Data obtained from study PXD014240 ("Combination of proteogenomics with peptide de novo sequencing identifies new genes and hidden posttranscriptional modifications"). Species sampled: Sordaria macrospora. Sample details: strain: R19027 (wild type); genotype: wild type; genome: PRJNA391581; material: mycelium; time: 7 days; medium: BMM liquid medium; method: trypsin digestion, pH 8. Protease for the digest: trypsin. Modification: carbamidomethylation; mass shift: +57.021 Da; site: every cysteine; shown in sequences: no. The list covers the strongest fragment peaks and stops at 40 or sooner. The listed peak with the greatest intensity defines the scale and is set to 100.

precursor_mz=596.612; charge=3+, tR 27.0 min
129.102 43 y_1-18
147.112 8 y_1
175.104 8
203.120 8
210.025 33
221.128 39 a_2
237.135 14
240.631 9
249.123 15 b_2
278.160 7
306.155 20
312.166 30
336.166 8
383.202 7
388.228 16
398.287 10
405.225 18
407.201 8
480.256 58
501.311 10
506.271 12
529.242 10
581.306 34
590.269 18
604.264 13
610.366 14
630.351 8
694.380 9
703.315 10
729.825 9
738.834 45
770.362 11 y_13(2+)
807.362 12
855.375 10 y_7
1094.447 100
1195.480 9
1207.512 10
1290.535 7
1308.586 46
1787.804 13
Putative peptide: TFMVDPNKSQESNYK
Confidence in the match: 60%
Next best: none